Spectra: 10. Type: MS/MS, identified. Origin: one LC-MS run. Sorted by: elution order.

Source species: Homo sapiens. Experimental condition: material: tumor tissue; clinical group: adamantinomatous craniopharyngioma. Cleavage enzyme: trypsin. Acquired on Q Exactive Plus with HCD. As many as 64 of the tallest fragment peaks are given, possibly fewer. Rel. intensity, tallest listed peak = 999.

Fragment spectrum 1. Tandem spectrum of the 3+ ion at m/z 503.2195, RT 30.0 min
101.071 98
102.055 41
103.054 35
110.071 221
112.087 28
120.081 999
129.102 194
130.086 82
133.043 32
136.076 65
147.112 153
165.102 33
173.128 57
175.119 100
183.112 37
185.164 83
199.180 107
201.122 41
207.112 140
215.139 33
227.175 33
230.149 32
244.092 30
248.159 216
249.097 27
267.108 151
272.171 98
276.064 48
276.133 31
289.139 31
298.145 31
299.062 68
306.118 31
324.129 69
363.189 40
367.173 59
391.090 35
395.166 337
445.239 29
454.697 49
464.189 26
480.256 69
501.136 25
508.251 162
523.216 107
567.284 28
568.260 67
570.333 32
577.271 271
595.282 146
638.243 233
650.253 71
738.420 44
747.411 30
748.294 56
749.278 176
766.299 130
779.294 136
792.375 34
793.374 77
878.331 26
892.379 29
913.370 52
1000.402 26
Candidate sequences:
- HEGAISFQDC[+57.0215]DTK	99%
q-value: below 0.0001
Protein: Signal peptide, CUB and EGF-like domain-containing protein 3 (SCUBE3, Q8IX30)
Taxon: Homo sapiens
Observed mass: 1506.637 Da
Marked peaks: Imm-Q at 101.071, Imm-E at 102.055, Imm-H at 110.071, Imm-F at 120.081, y1-H2O at 129.102, y1-NH3 at 130.086, Imm-C(cam) at 133.043, y1 at 147.112, int(IS-CO) at 173.128, int(IS-H2O) at 183.112, int(IS) at 201.122, y2-H2O at 230.149, int(QD) at 244.092, y2 at 248.159, b2-H2O at 249.097, b2 at 267.108, int(DC[+57.0215]) at 276.064, int(FQ) at 276.133, b6-H2O²⁺ at 289.139, b6²⁺ at 298.145, b3-H2O at 306.118, b3 at 324.129, y3 at 363.189, a4 at 367.173, int(DC[+57.0215]D) at 391.090, b4 at 395.166, a5 at 480.256, b5 at 508.251, y4 at 523.216, a6 at 567.284, b6-H2O at 577.271, b6 at 595.282, y5 at 638.243, y6-H2O at 748.294, y6-NH3 at 749.278, y6 at 766.299, y7 at 913.370, y8 at 1000.402

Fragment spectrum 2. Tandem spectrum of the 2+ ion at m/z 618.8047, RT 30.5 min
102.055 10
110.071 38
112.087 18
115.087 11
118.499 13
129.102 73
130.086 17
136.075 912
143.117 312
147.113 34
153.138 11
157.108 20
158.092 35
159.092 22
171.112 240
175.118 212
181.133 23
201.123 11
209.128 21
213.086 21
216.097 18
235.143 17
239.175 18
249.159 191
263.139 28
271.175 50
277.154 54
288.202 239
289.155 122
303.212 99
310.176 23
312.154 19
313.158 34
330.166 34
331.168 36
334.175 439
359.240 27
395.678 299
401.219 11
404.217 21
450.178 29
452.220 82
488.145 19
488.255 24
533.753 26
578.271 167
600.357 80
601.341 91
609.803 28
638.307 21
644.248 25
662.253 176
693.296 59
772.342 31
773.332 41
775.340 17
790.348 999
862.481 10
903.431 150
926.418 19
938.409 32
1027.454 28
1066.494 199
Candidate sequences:
- GLYLEGAGWDR	90%
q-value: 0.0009
Protein: Dynein axonemal heavy chain 2 (DNAH2, Q9P225)
Taxon: Homo sapiens
Observed mass: 1235.595 Da
Marked peaks: Imm-E at 102.055, Imm-R-NH3 at 112.087, Imm-Y at 136.075, a2 at 143.117, y1-H2O at 157.108, y1-NH3 at 158.092, Imm-W at 159.092, b2 at 171.112, y1 at 175.118, int(LY-CO) at 249.159, int(LY) at 277.154, b3 at 334.175, y7²⁺ at 395.678, y8²⁺ at 452.220, y9²⁺ at 533.753, parent-H2O²⁺ at 609.803, y7-H2O at 772.342, y7 at 790.348, y8 at 903.431, y9 at 1066.494

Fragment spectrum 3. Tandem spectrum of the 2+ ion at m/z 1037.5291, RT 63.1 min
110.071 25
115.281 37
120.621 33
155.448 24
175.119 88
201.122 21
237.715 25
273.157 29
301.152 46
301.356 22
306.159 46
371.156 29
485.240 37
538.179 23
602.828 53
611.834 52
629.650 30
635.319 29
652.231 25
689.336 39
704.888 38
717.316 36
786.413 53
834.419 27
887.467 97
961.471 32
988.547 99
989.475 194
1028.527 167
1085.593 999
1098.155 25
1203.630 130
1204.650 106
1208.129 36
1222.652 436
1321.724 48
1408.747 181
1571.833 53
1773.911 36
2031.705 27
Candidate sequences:
- GSGVTTYSVHPGTVQSELVR	90%
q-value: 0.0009
Protein: Retinol dehydrogenase 11 (RDH11, Q8TC12)
Taxon: Homo sapiens
Observed mass: 2073.044 Da
Marked peaks: Imm-H at 110.071, y1 at 175.119, int(VT) at 201.122, a4 at 273.157, b4 at 301.152, b6-H2O at 485.240, y11-H2O²⁺ at 602.828, y11²⁺ at 611.834, y13²⁺ at 704.888, y14²⁺ at 786.413, y16²⁺ at 887.467, a10 at 961.471, y9 at 988.547, b10 at 989.475, parent-H2O²⁺ at 1028.527, y10 at 1085.593, y11-H2O at 1204.650, y11 at 1222.652, y12 at 1321.724, y13 at 1408.747, y14 at 1571.833, y16 at 1773.911

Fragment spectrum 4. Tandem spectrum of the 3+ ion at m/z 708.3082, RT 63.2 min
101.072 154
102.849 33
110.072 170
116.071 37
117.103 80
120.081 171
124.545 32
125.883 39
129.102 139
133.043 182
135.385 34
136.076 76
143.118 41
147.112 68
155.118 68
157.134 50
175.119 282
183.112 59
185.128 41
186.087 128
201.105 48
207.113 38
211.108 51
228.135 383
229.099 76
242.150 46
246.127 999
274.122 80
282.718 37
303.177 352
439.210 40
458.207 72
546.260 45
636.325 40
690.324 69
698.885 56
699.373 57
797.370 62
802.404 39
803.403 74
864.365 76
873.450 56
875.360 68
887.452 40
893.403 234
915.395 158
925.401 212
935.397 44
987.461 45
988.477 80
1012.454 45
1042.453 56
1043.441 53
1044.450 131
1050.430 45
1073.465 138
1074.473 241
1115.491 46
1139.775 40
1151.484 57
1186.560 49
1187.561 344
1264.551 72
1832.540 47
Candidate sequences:
- C[+57.0215]LPGFHM[+15.9949]LTDAGC[+57.0215]TQDQR	98%
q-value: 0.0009
Protein: Laminin subunit gamma-2 (LAMC2, Q13753)
Taxon: Homo sapiens
Observed mass: 2121.903 Da
Marked peaks: Imm-Q at 101.072, Imm-H at 110.072, Imm-F at 120.081, a1 at 133.043, y1 at 175.119, a2 at 246.127, b2 at 274.122, y2 at 303.177, int(PGFH) at 439.210, y4 at 546.260, y7 at 864.365, y16-CH4SO²⁺ at 893.403, y16²⁺ at 925.401, y8 at 935.397, y9 at 1050.430, y10 at 1151.484, y11 at 1264.551

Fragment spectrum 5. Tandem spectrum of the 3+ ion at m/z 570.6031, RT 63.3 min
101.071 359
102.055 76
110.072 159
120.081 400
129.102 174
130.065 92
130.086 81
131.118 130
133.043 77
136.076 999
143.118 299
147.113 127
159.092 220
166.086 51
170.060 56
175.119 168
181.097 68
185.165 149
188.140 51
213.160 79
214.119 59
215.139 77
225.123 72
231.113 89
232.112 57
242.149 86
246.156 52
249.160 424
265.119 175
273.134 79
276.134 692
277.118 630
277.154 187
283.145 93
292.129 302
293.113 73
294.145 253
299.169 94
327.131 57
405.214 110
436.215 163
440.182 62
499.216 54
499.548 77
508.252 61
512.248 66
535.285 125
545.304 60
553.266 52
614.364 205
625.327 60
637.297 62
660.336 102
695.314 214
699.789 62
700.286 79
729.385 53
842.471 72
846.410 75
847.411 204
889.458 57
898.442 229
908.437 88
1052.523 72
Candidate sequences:
- LC[+57.0215]EGVGSVNVC[+57.0215]VSSSR	90%
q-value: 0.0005
Observed mass: 1708.787 Da
Marked peaks: Imm-E at 102.055, Imm-C(cam) at 133.043, y1 at 175.119, y4 at 436.215, y5 at 535.285, y6 at 695.314, y8 at 908.437

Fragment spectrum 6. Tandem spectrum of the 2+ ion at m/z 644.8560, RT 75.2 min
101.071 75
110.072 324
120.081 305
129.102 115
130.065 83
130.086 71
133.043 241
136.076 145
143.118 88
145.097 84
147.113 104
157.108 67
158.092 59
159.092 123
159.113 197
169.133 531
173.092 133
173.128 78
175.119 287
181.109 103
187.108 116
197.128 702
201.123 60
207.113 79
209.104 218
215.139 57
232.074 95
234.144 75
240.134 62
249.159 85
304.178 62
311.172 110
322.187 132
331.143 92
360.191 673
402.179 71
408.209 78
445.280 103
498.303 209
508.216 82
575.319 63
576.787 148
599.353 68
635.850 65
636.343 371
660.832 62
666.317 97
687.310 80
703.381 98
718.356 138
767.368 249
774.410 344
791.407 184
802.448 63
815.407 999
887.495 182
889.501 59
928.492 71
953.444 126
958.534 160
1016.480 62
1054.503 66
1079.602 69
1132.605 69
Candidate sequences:
- RILDELTLC[+57.0215]R	90%
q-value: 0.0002
Observed mass: 1287.697 Da
Marked peaks: Imm-C(cam) at 133.043, y1-H2O at 157.108, y1-NH3 at 158.092, y1 at 175.119, b4 at 498.303, parent-H2O²⁺ at 635.850, parent-NH3²⁺ at 636.343, y6 at 791.407, y9 at 1132.605
Probable second peptide in the scan: GLC[+57.0215]AIAQAESLR (2+, m/z 644.83): b3 at 331.143, b4 at 402.179, y5 at 575.319, y7 at 774.410, y8 at 887.495, y9 at 958.534

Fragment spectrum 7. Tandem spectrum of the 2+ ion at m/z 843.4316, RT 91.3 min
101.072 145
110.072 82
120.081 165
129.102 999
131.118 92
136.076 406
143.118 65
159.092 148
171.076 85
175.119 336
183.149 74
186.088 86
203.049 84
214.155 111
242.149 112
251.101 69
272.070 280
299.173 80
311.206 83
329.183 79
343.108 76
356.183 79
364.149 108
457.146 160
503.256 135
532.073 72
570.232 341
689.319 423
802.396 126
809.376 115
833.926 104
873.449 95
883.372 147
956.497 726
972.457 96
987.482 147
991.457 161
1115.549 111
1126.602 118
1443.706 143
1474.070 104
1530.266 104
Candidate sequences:
- GQRASLEAAIADAEQR	90%
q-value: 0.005
Protein: Keratin, type II cytoskeletal 8 (KRT8, P05787)
Taxon: Homo sapiens
Observed mass: 1684.849 Da
Marked peaks: Imm-Q at 101.072, y1 at 175.119, b2 at 186.088, y4 at 503.256, y6 at 689.319, y7 at 802.396, y8 at 873.449

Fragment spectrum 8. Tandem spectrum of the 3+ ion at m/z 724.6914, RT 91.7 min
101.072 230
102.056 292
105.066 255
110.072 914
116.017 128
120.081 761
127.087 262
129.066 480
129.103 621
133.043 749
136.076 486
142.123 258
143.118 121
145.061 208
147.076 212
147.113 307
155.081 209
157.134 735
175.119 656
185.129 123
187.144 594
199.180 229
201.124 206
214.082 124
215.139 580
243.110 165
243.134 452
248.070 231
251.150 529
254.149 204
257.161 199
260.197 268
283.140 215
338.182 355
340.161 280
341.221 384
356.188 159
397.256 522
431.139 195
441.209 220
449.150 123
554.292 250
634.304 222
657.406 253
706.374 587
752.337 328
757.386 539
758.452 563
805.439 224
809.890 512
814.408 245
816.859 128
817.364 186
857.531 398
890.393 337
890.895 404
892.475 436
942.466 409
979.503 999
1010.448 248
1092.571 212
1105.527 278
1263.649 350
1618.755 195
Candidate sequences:
- ITGPGGAPC[+57.0215]SEC[+57.0215]QVTFIHLK	90%
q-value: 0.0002
Protein: Signal peptide, CUB and EGF-like domain-containing protein 3 (SCUBE3, Q8IX30)
Taxon: Homo sapiens
Observed mass: 2171.052 Da
Marked peaks: Imm-Q at 101.072, Imm-E at 102.056, Imm-H at 110.072, Imm-F at 120.081, y1-H2O at 129.103, Imm-C(cam) at 133.043, y1 at 147.113, a2 at 187.144, b2 at 215.139, b3-H2O at 254.149, y2 at 260.197, int(PGGA) at 283.140, y3 at 397.256, b7 at 554.292, y17³⁺ at 634.304, y5 at 657.406, y6 at 758.452, y13²⁺ at 809.890, y7 at 857.531, y13 at 1618.755

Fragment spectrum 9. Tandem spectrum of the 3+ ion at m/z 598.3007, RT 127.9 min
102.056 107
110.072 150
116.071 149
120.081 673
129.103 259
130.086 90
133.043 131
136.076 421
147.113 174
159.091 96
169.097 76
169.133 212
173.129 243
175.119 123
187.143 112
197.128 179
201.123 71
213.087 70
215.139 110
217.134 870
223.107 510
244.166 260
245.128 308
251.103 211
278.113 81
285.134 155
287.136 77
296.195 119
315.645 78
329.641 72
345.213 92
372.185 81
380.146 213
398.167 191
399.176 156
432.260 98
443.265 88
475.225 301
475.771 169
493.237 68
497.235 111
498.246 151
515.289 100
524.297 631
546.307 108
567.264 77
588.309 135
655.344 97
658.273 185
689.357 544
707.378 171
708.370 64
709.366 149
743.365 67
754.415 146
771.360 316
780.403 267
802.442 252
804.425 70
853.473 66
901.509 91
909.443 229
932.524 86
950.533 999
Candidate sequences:
- FHNVC[+57.0215]LLEAYNWVK	99%
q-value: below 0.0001
Protein: Dual specificity protein phosphatase 14 (DUSP14, O95147)
Taxon: Homo sapiens
Observed mass: 1791.880 Da
Marked peaks: Imm-E at 102.056, Imm-H at 110.072, Imm-F at 120.081, y1-H2O at 129.103, y1-NH3 at 130.086, Imm-C(cam) at 133.043, Imm-Y at 136.076, y1 at 147.113, Imm-W at 159.091, b2 at 285.134, b5²⁺ at 329.641, b3 at 399.176, y3 at 432.260, b4 at 498.246, y4 at 546.307, b5 at 658.273, y5 at 709.366, a6 at 743.365, b6 at 771.360, y6 at 780.403, y7 at 909.443

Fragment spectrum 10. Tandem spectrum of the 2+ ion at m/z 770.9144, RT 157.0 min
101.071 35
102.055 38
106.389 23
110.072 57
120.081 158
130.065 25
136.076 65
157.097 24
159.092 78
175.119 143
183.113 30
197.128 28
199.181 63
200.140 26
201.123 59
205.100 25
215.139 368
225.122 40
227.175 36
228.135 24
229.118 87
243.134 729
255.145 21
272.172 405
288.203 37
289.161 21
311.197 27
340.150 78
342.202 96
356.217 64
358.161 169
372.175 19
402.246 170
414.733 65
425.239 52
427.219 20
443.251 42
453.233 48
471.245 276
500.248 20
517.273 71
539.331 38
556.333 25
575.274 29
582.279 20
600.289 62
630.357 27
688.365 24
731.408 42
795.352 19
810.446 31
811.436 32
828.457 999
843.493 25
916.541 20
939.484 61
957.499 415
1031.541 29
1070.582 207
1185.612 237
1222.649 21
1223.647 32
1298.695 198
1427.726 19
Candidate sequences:
- IELDIEPTIDLNR	99%
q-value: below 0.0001
Observed mass: 1539.814 Da
Marked peaks: Imm-E at 102.055, y1 at 175.119, int(LN-CO) at 200.140, int(LD-CO) at 201.123, a2 at 215.139, b2-H2O at 225.122, int(LN) at 228.135, int(LD) at 229.118, b2 at 243.134, y2 at 289.161, int(ELD-H2O) at 340.150, int(LDI) at 342.202, b3 at 356.217, int(ELD) at 358.161, y3 at 402.246, y7²⁺ at 414.733, int(PTID) at 427.219, a4 at 443.251, b4-H2O at 453.233, b4 at 471.245, y4-NH3 at 500.248, y4 at 517.273, y5 at 630.357, y6 at 731.408, y7-H2O at 810.446, y7-NH3 at 811.436, y7 at 828.457, y8-H2O at 939.484, y8 at 957.499, y9 at 1070.582, y10 at 1185.612, y11 at 1298.695, y12 at 1427.726